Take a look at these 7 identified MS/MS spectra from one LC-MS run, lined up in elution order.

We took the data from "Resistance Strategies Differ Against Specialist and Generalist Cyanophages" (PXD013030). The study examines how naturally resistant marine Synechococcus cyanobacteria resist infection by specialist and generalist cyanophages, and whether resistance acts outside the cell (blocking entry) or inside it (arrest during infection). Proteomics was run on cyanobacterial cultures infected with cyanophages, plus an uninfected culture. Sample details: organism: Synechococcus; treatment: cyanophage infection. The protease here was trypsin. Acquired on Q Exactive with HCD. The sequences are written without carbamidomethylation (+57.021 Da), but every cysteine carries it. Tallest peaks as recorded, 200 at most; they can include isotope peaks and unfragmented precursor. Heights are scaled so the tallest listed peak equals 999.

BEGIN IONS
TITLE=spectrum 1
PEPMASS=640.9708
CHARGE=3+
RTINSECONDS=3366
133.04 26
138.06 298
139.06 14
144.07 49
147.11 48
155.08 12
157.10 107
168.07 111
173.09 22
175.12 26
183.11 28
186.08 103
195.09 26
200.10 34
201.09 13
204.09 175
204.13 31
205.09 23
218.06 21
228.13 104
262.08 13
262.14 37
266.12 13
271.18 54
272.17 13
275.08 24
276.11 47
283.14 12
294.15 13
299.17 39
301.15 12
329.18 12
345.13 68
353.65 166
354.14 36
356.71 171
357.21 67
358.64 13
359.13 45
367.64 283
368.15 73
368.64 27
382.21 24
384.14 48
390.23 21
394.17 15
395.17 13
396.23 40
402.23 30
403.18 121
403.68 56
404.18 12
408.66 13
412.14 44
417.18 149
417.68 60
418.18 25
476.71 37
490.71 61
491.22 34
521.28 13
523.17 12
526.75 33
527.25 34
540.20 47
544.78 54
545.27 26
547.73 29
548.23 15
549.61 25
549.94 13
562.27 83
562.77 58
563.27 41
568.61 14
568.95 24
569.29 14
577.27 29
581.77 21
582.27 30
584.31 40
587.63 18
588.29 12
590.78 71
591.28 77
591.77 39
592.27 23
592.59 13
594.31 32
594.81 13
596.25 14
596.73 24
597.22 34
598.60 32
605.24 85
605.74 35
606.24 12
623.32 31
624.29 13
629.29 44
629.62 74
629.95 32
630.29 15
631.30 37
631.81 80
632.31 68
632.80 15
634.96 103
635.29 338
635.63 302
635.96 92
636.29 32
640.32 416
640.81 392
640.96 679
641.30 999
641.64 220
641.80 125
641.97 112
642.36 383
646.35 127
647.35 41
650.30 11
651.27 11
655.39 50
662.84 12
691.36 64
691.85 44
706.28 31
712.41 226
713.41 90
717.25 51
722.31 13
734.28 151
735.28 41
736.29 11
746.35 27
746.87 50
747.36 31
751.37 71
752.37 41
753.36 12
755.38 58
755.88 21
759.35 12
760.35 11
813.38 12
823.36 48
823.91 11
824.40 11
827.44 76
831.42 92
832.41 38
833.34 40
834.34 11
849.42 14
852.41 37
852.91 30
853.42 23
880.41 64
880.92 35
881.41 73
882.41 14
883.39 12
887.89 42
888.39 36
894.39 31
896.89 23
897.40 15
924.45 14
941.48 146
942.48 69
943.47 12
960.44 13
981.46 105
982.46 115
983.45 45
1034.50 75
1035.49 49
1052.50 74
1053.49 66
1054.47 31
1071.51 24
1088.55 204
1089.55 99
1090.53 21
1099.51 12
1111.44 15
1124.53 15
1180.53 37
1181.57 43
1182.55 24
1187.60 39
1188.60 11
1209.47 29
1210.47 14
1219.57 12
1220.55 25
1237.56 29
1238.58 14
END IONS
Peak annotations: a1+ at 133.04, y1+ at 147.11, internal-GP at 155.08, internal-GH at 195.09, y2+ at 204.13, b2+ at 218.06, b5-NH3++ at 262.08, internal-HQ at 266.12, b3+ at 275.08, y7++ at 356.71, y7++ M+1 at 357.21, b7-H2O++ at 358.64, b7-NH3++ at 359.13, b7++ at 367.64, b7++ M+1 at 368.15, a4+ at 384.14, y4+ at 402.23, b8-NH3++ at 408.66, b4+ at 412.14, b8++ at 417.18, b8++ M+1 at 417.68, b8++ M+2 at 418.18, b9++ at 490.71, b9++ M+1 at 491.22, b5-NH3+ at 523.17, b5+ at 540.20, y10++ at 544.78, y10++ M+1 at 545.27, b10++ at 547.73, b10++ M+1 at 548.23, y15+++ at 549.61, y15+++ M+1 at 549.94, y16+++ at 568.61, y16+++ M+1 at 568.95, y11++ at 594.31, y11++ M+1 at 594.81, b11-H2O++ at 596.25, b11-NH3++ at 596.73, b6+ at 597.22, b11++ at 605.24, b11++ M+1 at 605.74, prec-H2O+++ at 634.96, prec-NH3+++ at 635.29, prec-NH3+++ M+1 at 635.63, prec-NH3+++ M+2 at 635.96, prec-NH3+++ M+3 at 636.29, prec+++ at 640.96, prec+++ M+1 at 641.30, prec+++ M+2 at 641.64, prec+++ M+3 at 641.97, y6+ at 655.39, y12++ at 662.84, y13++ at 691.36, y7+ at 712.41, y7+ M+1 at 713.41, b7-NH3+ at 717.25, b7+ at 734.28, b7+ M+1 at 735.28, b7+ M+2 at 736.29, y14-NH3++ at 746.87, y14++ at 755.38, y14++ M+1 at 755.88, y15++ at 823.91, y8+ at 827.44, b8+ at 833.34, b8+ M+1 at 834.34, y16++ at 852.41, y16++ M+1 at 852.91, y16++ M+2 at 853.42, y17++ at 880.92, b17++ at 887.89, b17++ M+1 at 888.39, y9-NH3+ at 924.45, y9+ at 941.48, y9+ M+1 at 942.48, y10-NH3+ at 1071.51, y10+ at 1088.55, y10+ M+1 at 1089.55, y11+ at 1187.60, b11+ at 1209.47, b11+ M+1 at 1210.47
Candidate: CGGHQGHVFNDGPRPTGK [99%]
Modified residues: only the fixed ones; Calculated monoisotopic mass: 1919.8809 Da; Share of listed intensity explained: 51%; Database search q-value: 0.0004
Probable second peptide in the scan: VGAATETEMKDK, 2+, precursor 640.31. Ions: b2+ at 157.10, b3+ at 228.13, y2+ at 262.14, b4+ at 299.17, y3+ at 390.23, y4+ at 521.28, y6+ at 751.37, b8+ at 759.35, y7+ at 880.41, y8+ at 981.46, y9+ at 1052.50

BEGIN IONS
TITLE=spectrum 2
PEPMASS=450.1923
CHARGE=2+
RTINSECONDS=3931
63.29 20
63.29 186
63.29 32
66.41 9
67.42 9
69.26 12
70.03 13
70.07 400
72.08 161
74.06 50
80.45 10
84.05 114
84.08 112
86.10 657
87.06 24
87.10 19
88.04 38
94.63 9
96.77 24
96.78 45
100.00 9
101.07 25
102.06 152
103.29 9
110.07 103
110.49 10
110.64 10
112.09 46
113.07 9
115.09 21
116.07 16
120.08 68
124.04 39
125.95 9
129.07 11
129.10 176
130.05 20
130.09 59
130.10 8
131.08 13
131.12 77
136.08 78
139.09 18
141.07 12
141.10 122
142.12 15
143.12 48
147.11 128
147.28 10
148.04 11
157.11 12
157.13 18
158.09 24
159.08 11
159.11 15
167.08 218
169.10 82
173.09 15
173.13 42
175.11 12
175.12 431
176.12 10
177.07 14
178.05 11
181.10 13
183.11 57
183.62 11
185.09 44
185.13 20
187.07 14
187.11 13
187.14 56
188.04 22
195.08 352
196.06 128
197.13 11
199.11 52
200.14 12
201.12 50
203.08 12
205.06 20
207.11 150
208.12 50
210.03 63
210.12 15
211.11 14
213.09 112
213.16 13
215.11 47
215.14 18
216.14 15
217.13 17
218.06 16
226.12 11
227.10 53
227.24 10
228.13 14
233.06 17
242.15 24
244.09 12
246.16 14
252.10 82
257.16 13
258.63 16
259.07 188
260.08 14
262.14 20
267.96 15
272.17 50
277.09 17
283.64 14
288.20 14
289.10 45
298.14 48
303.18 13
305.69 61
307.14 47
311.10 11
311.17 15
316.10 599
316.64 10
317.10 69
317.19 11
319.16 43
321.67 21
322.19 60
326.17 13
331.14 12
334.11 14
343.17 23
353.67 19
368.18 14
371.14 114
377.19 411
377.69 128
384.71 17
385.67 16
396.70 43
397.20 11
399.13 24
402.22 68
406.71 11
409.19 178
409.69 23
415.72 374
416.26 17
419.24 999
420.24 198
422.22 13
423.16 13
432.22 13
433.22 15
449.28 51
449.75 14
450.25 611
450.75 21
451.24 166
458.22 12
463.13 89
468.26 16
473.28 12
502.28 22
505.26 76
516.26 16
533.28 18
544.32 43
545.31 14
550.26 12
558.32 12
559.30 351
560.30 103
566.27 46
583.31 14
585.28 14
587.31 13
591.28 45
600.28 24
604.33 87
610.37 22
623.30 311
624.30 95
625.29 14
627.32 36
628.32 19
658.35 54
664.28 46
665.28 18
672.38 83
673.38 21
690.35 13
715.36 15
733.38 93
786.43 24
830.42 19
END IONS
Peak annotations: imm(P) at 70.07, imm(E-H2O) at 84.05, a1+ at 102.06, imm(R-NH3) at 112.09, imm(F) at 120.08, y1-H2O+ at 157.11, y1-NH3+ at 158.09, y1+ at 175.12, y1+ M+1 at 176.12, b2-CH4SO+ at 213.09, b2-H2O+ at 259.07, b2-H2O+ M+1 at 260.08, b2+ at 277.09, y4++ at 283.64, b3-H2O+ at 316.10, b3-H2O+ M+1 at 317.10, y2+ at 322.19, b3+ at 334.11, y6-CH4SO++ at 353.67, y6++ at 385.67, y3-NH3+ at 402.22, y3+ at 419.24, y3+ M+1 at 420.24, b4-H2O+ at 463.13, y4-CH4SO+ at 502.28, y5-CH4SO+ at 559.30, y5-CH4SO+ M+1 at 560.30, y4+ at 566.27, y5+ at 623.30, y5+ M+1 at 624.30
Candidate: EM(ox)GM(ox)PFR [99%]
Modified residues: oxidation on M2 and oxidation on M4; Calculated monoisotopic mass: 898.3677 Da; Share of listed intensity explained: 36%; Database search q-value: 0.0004

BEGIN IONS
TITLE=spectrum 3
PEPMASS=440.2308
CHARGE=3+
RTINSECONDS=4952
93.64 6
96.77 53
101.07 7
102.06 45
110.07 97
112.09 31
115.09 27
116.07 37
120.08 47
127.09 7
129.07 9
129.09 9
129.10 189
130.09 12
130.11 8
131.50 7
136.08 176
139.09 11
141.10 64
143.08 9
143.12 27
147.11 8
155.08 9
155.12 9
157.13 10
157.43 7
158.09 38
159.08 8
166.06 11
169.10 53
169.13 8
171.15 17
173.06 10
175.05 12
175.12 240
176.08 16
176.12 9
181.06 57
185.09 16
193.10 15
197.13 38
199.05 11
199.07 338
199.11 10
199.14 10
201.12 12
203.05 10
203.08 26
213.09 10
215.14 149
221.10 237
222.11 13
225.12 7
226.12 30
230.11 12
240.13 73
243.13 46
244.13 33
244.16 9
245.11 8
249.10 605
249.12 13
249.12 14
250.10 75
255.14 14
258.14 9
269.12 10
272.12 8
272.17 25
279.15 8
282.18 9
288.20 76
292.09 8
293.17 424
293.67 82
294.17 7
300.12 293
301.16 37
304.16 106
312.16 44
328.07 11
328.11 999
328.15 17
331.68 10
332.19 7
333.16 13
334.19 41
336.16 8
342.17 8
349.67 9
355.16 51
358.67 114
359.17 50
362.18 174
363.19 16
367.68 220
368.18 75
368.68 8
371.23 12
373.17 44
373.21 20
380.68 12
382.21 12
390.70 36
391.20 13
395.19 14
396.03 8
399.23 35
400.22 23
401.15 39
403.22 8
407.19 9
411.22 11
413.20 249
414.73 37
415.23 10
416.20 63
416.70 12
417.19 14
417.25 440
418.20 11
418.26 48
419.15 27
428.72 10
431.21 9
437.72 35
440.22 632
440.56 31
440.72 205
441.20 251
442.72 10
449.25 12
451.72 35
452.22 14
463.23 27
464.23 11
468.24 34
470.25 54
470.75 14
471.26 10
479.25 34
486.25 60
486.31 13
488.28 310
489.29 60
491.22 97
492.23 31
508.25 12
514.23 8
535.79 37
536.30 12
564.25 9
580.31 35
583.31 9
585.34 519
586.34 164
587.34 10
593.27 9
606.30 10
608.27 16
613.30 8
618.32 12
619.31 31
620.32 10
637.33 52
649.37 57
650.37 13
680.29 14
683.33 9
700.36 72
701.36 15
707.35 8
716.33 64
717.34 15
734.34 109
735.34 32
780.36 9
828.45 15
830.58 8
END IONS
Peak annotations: imm(Q) at 101.07, imm(E) at 102.06, imm(H) at 110.07, imm(R-NH3) at 112.09, internal-PA-CO at 141.10, y1-NH3+ at 158.09, internal-PA at 169.10, y1+ at 175.12, y1+ M+1 at 176.12, internal-DP-CO at 185.09, internal-DP at 213.09, internal-IE-CO at 215.14, a2+ at 221.10, a2+ M+1 at 222.11, internal-IE-H2O at 225.12, internal-EK-H2O at 240.13, internal-IE at 243.13, internal-KD at 244.13, b2+ at 249.10, b2+ M+1 at 250.10, internal-EK at 258.14, internal-PAL at 282.18, y5++ at 293.17, y5++ M+1 at 293.67, y5++ M+2 at 294.17, b5-H2O++ at 301.16, y2+ at 304.16, a3+ at 334.19, y6-NH3++ at 342.17, internal-EKD-H2O at 355.16, b6-H2O++ at 358.67, b6-H2O++ M+1 at 359.17, b3+ at 362.18, b3+ M+1 at 363.19, b6++ at 367.68, b6++ M+1 at 368.18, b6++ M+2 at 368.68, internal-IEK at 371.23, internal-EKD at 373.17, y3-H2O+ at 399.23, y3-NH3+ at 400.22, y10+++ at 403.22, b7-H2O++ at 407.19, internal-PALE at 411.22, y7++ at 414.73, y7++ M+1 at 415.23, b7++ at 416.20, b7++ M+1 at 416.70, y3+ at 417.25, b8-H2O++ at 442.72, b8++ at 451.72, b8++ M+1 at 452.22, a4+ at 463.23, a4+ M+1 at 464.23, y8-H2O++ at 470.25, y8-H2O++ M+1 at 470.75, y8++ at 479.25, y4+ at 488.28, y4+ M+1 at 489.29, b4+ at 491.22, b4+ M+1 at 492.23, y9++ at 535.79, y9++ M+1 at 536.30, y5+ at 585.34, y5+ M+1 at 586.34, y5+ M+2 at 587.34, b5+ at 619.31, b5+ M+1 at 620.32, y6-NH3+ at 683.33, y6+ at 700.36, y6+ M+1 at 701.36, b6-H2O+ at 716.33, b6-H2O+ M+1 at 717.34, b6+ at 734.34, b6+ M+1 at 735.34
Candidate: (pyro)-QHIEKDPALER [99%]
Modified residues: cyclisation to pyroglutamate on the N-terminus; Calculated monoisotopic mass: 1317.6677 Da; Share of listed intensity explained: 53%; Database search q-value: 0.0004

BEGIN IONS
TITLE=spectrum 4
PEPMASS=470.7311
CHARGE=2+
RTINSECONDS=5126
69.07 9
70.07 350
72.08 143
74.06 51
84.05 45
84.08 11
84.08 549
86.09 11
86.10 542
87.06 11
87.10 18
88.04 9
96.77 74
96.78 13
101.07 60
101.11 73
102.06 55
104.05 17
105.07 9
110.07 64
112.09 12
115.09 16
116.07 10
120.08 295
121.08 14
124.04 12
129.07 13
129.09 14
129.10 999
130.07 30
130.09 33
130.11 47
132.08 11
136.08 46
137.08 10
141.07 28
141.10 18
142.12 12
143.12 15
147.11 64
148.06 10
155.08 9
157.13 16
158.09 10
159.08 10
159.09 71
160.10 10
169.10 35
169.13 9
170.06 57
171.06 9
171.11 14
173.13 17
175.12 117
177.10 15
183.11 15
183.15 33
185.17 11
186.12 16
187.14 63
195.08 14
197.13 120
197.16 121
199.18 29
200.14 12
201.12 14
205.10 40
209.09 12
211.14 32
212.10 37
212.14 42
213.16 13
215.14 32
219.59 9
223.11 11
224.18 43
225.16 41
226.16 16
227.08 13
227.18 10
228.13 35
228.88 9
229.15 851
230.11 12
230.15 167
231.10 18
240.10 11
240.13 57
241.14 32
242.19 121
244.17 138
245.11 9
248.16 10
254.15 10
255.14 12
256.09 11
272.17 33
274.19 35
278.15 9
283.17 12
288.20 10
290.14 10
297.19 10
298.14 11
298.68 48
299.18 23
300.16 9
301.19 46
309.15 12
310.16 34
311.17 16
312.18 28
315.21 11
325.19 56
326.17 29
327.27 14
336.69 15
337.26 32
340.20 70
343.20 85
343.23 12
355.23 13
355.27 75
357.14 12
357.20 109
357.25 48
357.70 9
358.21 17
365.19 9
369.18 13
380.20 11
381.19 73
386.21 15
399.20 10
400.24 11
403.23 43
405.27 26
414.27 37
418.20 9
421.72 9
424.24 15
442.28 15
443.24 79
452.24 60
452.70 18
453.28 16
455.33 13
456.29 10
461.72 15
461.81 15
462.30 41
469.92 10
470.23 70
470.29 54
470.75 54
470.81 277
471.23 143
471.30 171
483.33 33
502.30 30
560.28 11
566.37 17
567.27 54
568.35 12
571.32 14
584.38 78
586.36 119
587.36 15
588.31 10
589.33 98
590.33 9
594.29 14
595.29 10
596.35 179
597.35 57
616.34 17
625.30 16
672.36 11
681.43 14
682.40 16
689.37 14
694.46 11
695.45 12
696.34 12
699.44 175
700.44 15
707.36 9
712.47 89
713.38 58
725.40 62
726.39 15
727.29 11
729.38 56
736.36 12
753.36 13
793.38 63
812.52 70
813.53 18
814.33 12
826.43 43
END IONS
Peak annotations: imm(V) at 72.08, imm(E-H2O) at 84.05, imm(E) at 102.06, imm(M) at 104.05, imm(R-NH3) at 112.09, imm(F) at 120.08, imm(F) M+1 at 121.08, y1-NH3+ at 158.09, y1+ at 175.12, a2+ at 177.10, b2+ at 205.10, y2+ at 274.19, y3+ at 403.23, y4+ at 502.30, y5-H2O+ at 571.32, y5+ at 589.33, y5+ M+1 at 590.33, y6+ at 736.36, y7+ at 793.38
Candidate: FGM(ox)SVEVR [90%]
Modified residues: oxidation on M3; Calculated monoisotopic mass: 939.4484 Da; Share of listed intensity explained: 10%; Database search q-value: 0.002

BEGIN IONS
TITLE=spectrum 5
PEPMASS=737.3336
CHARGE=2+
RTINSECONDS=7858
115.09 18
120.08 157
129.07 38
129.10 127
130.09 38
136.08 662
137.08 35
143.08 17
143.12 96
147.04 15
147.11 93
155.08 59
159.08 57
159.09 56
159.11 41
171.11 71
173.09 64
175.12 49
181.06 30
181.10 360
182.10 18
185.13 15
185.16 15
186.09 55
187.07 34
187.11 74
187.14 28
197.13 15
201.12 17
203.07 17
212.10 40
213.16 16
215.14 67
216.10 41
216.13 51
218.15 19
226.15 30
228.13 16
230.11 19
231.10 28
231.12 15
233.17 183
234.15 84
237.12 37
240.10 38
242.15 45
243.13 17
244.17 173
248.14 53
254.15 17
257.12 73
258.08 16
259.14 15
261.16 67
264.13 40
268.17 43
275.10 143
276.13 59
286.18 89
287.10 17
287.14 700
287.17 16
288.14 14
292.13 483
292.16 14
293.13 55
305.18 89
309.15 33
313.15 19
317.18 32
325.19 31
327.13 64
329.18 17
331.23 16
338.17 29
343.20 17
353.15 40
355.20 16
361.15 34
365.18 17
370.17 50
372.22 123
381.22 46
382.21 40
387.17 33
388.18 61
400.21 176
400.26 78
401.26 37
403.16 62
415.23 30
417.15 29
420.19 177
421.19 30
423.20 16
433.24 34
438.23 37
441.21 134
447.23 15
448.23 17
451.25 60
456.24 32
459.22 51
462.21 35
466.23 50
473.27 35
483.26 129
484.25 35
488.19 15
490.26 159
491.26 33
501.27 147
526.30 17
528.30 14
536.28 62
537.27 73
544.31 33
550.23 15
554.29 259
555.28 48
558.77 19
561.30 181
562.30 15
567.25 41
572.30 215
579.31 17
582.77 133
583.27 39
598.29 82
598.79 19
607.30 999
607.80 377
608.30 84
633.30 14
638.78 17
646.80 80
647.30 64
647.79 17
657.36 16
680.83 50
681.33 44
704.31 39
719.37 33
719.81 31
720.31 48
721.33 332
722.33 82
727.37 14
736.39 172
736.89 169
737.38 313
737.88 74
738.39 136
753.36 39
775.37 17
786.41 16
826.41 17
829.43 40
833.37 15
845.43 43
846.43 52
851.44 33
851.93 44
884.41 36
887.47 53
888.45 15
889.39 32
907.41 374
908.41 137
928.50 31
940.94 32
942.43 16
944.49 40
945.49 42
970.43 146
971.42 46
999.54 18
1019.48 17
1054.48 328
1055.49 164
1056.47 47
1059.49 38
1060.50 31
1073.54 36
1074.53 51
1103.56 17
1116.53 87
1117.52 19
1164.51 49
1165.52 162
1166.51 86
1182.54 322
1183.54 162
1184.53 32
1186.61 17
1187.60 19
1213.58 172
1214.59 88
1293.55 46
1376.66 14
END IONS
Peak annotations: imm(F) at 120.08, y1-H2O+ at 129.10, y1-NH3+ at 130.09, imm(Y) at 136.08, imm(Y) M+1 at 137.08, y1+ at 147.11, imm(W) at 159.09, y2-H2O+ at 216.13, y2+ at 234.15, internal-AGQ at 257.12, a2+ at 264.13, b2-NH3+ at 275.10, internal-QAS at 287.14, y3-H2O+ at 287.17, internal-QAS M+1 at 288.14, b2+ at 292.13, b2+ M+1 at 293.13, y3+ at 305.18, b3-NH3+ at 403.16, y4-H2O+ at 415.23, internal-CAGQ at 417.15, b3+ at 420.19, b3+ M+1 at 421.19, y4+ at 433.24, internal-QFW at 462.21, y5+ at 490.26, y5+ M+1 at 491.26, b4-NH3+ at 550.23, y6+ at 561.30, b4+ at 567.25, y10-H2O++ at 582.77, y10-H2O++ M+1 at 583.27, y11-H2O++ at 646.80, y11-H2O++ M+1 at 647.30, y11-H2O++ M+2 at 647.79, y7+ at 721.33, y7+ M+1 at 722.33, y8+ at 907.41, y8+ M+1 at 908.41, y9+ at 1054.48, y9+ M+1 at 1055.49, y10-NH3+ at 1165.52, y10+ at 1182.54, y10+ M+1 at 1183.54
Candidate: YQQFWCAGQASK [99%]
Modified residues: only the fixed ones; Calculated monoisotopic mass: 1472.6507 Da; Share of listed intensity explained: 40%; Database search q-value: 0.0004

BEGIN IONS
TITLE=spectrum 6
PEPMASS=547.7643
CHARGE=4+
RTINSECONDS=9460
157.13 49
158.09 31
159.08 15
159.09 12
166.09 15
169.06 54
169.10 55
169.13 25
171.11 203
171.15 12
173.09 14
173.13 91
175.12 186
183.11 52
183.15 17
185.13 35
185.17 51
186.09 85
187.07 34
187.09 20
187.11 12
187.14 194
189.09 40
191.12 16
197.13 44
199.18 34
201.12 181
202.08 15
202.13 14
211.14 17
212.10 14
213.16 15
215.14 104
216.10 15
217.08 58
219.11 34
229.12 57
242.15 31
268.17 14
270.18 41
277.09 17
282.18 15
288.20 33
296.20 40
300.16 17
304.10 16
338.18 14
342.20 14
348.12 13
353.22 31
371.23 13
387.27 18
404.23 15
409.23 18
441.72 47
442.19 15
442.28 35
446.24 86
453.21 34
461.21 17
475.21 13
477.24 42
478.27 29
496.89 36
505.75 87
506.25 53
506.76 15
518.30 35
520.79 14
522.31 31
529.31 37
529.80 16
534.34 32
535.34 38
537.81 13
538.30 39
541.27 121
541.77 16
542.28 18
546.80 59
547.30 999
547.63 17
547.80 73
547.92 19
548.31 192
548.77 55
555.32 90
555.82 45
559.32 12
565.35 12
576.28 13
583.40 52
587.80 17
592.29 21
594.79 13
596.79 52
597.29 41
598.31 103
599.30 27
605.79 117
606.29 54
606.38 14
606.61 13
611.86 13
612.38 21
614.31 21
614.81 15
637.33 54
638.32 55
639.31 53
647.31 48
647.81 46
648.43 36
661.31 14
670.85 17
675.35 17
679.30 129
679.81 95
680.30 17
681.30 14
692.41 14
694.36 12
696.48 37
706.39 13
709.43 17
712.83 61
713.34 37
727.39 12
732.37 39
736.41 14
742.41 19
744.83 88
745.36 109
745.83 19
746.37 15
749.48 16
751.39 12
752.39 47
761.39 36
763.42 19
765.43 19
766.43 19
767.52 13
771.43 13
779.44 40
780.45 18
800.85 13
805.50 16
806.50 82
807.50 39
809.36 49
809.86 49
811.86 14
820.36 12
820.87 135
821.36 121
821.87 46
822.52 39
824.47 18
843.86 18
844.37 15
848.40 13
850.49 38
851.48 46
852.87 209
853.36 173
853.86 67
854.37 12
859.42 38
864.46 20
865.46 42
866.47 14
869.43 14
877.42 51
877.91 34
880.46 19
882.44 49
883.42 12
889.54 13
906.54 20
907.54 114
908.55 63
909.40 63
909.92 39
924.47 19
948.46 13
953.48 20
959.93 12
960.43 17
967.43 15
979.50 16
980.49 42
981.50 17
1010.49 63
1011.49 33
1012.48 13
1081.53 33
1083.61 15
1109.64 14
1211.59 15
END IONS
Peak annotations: y1-NH3+ at 158.09, b2+ at 171.11, y1+ at 175.12, b3+ at 270.18, internal-SEM at 348.12, b4-H2O+ at 353.22, b4+ at 371.23, y3+ at 404.23, y7++ at 441.72, y12+++ at 453.21, internal-LSEM at 461.21, y8++ at 477.24, y13+++ at 496.89, y9++ at 505.75, y9++ M+1 at 506.25, y9++ M+2 at 506.76, y10++ at 541.27, y10++ M+1 at 541.77, y11-H2O++ at 596.79, y11-H2O++ M+1 at 597.29, y5+ at 598.31, y11++ at 605.79, y11++ M+1 at 606.29, y16+++ at 606.61, y12-CH4SO++ at 647.31, y12-CH4SO++ M+1 at 647.81, y12++ at 679.30, y12++ M+1 at 679.81, y12++ M+2 at 680.30, y13-CH4SO++ at 712.83, y13++ at 744.83, y14-NH3++ at 800.85, y14++ at 809.36, y14++ M+1 at 809.86, y15-CH4SO++ at 820.87, y15-CH4SO++ M+1 at 821.36, y15-CH4SO++ M+2 at 821.87, y15-H2O++ at 843.86, y15-H2O++ M+1 at 844.37, y15++ at 852.87, y15++ M+1 at 853.36, y15++ M+2 at 853.86, y15++ M+3 at 854.37, y16-CH4SO++ at 877.42, y16-CH4SO++ M+1 at 877.91, y7+ at 882.44, y16++ at 909.40, y8+ at 953.48, y17++ at 959.93, y17++ M+1 at 960.43, y9+ at 1010.49, y9+ M+1 at 1011.49, y10+ at 1081.53
Candidate: AVVTLSEMM(ox)EAGAHFGHQTR [90%]; else AVVTLSEM(ox)MEAGAHFGHQTR [10%]
Positional isomers that this scan does not fully resolve.
Modified residues: oxidation on M9; Calculated monoisotopic mass: 2187.0201 Da; Share of listed intensity explained: 35%; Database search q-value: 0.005

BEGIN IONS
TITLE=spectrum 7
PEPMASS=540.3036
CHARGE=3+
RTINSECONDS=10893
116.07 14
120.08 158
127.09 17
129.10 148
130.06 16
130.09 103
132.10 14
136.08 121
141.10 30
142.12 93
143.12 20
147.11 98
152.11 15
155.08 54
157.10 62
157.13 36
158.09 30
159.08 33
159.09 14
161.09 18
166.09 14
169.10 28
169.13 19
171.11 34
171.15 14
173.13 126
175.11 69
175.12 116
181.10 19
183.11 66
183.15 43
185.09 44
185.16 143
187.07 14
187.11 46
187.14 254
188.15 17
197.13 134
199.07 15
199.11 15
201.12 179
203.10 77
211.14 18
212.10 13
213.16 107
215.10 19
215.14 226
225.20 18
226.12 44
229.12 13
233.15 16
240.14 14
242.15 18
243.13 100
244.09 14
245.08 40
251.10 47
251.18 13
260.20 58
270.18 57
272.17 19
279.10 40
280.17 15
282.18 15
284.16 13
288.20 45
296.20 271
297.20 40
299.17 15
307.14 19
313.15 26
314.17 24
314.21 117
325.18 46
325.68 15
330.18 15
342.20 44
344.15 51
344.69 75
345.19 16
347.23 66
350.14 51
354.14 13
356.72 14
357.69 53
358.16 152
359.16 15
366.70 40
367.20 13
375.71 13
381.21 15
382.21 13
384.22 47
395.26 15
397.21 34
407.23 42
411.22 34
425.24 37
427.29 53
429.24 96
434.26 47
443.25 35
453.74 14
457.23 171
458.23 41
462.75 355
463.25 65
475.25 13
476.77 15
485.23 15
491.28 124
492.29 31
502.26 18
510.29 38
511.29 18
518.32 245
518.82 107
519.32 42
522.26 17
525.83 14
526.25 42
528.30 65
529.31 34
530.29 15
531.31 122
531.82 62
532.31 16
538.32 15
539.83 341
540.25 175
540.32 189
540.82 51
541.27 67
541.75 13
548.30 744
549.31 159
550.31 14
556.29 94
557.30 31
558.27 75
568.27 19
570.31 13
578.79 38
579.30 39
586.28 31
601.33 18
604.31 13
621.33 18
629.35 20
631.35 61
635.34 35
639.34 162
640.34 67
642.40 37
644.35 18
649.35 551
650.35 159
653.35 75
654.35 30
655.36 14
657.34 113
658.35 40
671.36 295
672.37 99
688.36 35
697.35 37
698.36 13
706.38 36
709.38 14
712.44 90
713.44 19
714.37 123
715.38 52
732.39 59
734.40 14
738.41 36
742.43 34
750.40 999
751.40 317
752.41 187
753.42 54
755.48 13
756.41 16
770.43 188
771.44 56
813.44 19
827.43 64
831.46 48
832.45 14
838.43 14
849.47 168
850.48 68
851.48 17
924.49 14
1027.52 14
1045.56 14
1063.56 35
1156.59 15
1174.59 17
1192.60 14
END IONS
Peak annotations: y1-H2O+ at 129.10, y1-NH3+ at 130.09, y1+ at 147.11, internal-TG at 159.08, internal-TV-CO at 173.13, internal-TV-H2O at 183.11, internal-TT-H2O at 185.09, internal-VL-CO at 185.16, internal-DV-CO at 187.11, a2+ at 187.14, a2+ M+1 at 188.15, b2-H2O+ at 197.13, internal-TV at 201.12, internal-TT at 203.10, internal-VL at 213.16, internal-DV at 215.10, b2+ at 215.14, internal-LE at 243.13, internal-ED at 245.08, y2+ at 260.20, b3-H2O+ at 296.20, b3-H2O+ M+1 at 297.20, b3+ at 314.21, y7++ at 325.18, y7++ M+1 at 325.68, internal-VLE at 342.20, internal-EDV at 344.15, y3+ at 347.23, internal-LED at 358.16, internal-LED M+1 at 359.16, y8-H2O++ at 366.70, y8-H2O++ M+1 at 367.20, y8++ at 375.71, y9++ at 425.24, b4+ at 427.29, y4+ at 434.26, internal-TVLE at 443.25, internal-VLED at 457.23, internal-VLED M+1 at 458.23, y5+ at 491.28, y5+ M+1 at 492.29, y6-H2O+ at 530.29, b5-H2O+ at 538.32, y6+ at 548.30, y6+ M+1 at 549.31, y6+ M+2 at 550.31, y7+ at 649.35, y7+ M+1 at 650.35, y13++ at 653.35, b6+ at 671.36, b6+ M+1 at 672.37, y8-H2O+ at 732.39, a7+ at 742.43, y8+ at 750.40, y8+ M+1 at 751.40, b7-H2O+ at 752.41, b7-H2O+ M+1 at 753.42, b7+ at 770.43, b7+ M+1 at 771.44, y9-H2O+ at 831.46, y9+ at 849.47, y11-H2O+ at 1045.56, y11+ at 1063.56, y12-H2O+ at 1174.59, y12+ at 1192.60
Candidate: ITVLEDVVTTGGSSLK [99%]
Modified residues: none; Calculated monoisotopic mass: 1617.8825 Da; Share of listed intensity explained: 56%; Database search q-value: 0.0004